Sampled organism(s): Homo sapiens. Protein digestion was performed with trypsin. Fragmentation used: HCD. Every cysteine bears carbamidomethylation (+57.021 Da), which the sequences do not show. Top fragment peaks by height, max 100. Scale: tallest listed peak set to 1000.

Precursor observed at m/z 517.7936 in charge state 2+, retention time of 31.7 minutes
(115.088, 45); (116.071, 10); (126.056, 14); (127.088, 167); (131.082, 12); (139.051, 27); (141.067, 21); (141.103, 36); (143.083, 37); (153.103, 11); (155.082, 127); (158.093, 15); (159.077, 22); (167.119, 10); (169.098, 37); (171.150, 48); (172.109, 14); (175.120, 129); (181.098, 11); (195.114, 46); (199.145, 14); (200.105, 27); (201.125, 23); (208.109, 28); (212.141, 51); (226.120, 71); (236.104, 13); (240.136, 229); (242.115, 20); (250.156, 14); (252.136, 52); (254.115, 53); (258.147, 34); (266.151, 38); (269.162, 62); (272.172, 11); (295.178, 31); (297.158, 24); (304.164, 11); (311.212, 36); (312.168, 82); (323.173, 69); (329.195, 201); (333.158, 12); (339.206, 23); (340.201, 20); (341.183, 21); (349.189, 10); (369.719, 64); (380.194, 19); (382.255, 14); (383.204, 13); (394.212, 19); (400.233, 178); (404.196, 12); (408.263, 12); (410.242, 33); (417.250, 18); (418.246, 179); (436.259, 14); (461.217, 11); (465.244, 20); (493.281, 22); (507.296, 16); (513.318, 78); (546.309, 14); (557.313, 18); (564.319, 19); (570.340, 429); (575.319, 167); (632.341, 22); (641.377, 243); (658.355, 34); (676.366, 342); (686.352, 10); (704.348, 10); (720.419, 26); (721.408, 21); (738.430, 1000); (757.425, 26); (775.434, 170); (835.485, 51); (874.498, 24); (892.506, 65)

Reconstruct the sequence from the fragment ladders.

Precursor m/z 517.7936 at 2+ works out to 1033.573 Da neutral mass.

Take water plus a proton (19.018) as the start and read the y series from the C-terminus:
y1 175.120: +156.102 = R
y3 329.195: +154.075 = a gap that may be G + P (this step gives no order)
y4 400.233: +71.038 = A
y5 513.318: +113.085 = L/I
y6 570.340: +57.022 = G
y7 641.377: +71.037 = A
y8 738.430: +97.053 = P
y9 835.485: +97.055 = P
y10 892.506: +57.021 = G
Spacing between the final y ion and MH+: 142.07 = perhaps A + A

For the b series, read from the N-terminus and start from a proton (1.007):
b2 143.083: +142.076 = perhaps A + A
b3 200.105: +57.022 = G
b4 297.158: +97.053 = P
b5 394.212: +97.054 = P

Combined: <gap 142.076>GPPAGLA<gap 154.075>R. These steps give only the mass of each gap. L stands for leucine or isoleucine, which have the same mass.

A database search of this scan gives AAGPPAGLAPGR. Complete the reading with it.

AA weighs 142.074, for the gap of 142.076.
PG weighs 154.074, for the gap of 154.075.
Whole peptide: calculated 1033.567 Da, measured 1033.573.

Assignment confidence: 0.99
Ion assignments:
m/z 175.120: y1
m/z 329.195: y3
m/z 400.233: y4
m/z 513.318: y5
m/z 570.340: y6
m/z 641.377: y7
m/z 738.430: y8
m/z 369.719: y8^2
m/z 835.485: y9
m/z 418.246: y9^2
m/z 892.506: y10
m/z 143.083: b2
m/z 200.105: b3
m/z 297.158: b4
m/z 394.212: b5
m/z 158.093: y1-17
m/z 312.168: y3-17
m/z 383.204: y4-17
m/z 721.408: y8-17
m/z 115.088: a2
m/z 172.109: a3
m/z 269.162: a4
m/z 127.088: int GP-28
m/z 141.103: int PA-28
m/z 155.082: int GP
m/z 167.119: int PP-28
m/z 169.098: int PA
m/z 195.114: int PP
m/z 226.120: int AGP
m/z 252.136: int GPP
m/z 266.151: int PPA
m/z 323.173: int AGPP
m/z 339.206: int PAGL
m/z 410.242: int PAGLA
m/z 436.259: int PPAGL
m/z 507.296: int PPAGLA